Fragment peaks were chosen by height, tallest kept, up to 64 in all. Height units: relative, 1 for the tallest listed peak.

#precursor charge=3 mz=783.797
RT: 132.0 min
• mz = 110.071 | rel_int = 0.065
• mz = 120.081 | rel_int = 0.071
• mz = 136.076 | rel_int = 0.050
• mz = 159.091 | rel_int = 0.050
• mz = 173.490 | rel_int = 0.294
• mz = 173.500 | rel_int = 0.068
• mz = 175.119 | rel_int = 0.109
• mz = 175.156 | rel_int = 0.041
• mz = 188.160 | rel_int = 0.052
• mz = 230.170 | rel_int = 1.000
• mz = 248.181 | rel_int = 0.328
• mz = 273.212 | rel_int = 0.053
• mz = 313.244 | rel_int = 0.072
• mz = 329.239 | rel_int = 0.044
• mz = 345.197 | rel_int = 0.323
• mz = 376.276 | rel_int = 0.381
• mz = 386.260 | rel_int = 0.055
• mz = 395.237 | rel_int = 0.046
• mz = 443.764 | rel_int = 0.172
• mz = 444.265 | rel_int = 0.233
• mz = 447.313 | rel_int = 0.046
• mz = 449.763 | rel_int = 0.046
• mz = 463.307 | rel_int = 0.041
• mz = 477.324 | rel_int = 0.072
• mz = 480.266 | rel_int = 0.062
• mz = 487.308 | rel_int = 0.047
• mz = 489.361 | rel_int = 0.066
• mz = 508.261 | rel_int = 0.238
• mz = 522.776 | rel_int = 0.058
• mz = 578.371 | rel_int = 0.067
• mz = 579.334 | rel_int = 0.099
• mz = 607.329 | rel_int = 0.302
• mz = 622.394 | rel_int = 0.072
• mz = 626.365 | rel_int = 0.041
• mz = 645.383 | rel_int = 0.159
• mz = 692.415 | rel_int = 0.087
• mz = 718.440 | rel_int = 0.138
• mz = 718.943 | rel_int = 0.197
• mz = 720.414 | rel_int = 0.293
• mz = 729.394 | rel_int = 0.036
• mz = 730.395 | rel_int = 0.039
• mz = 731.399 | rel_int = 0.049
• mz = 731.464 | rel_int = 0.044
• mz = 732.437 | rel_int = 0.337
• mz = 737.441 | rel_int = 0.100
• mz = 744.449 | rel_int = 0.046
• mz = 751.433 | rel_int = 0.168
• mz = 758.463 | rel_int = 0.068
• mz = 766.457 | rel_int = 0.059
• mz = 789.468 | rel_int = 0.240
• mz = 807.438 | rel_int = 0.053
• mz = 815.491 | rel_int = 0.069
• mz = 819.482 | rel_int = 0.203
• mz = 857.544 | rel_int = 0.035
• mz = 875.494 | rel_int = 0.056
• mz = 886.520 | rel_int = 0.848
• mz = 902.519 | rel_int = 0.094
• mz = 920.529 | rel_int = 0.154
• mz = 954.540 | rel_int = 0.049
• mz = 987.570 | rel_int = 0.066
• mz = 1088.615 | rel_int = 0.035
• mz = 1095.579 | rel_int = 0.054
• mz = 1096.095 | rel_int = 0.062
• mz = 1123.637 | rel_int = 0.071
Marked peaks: y1 +K[+229.1629] 376.276 | y2 +T 477.324 | y3 +T 578.371 | y4 +N 692.415 | y5 +P 789.468 | y5(2+) 395.237 | y6 +P 886.520 | y6(2+) 443.764 | y7(2+) +K[+229.1629] 622.394 | y10(2+) +VTW 815.491 | b1 +[+229.1629]-D 345.197 | b2 +Y 508.261 | b3 +V 607.329 | b4 +I 720.414 | b5 +V 819.482 | b6 +T 920.529 | b8(2+) +WK[+229.1629] 732.437 | b6-H2O 902.519 | a2 480.266 | a3 579.334 | immonium Y 136.076 | immonium W 159.091 | cleaved tag 230.170
What it could be:
1. [+229.1629]-DYVIVTWK[+229.1629]PPNTTK[+229.1629] | firm
Formula: C102[13C]12H180N21[15N]3O28 | Calculated monoisotopic mass: 2348.3713 Da | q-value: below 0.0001 | Stretches of unproven order: none

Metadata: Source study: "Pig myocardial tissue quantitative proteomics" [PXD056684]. In terms of species, the sample is from Sus scrofa domesticus. Conditions of this sample: strain: Large White; material: myocardial tissue. enzyme=trypsin. The spectra come from Orbitrap Fusion, and fragmentation was by HCD.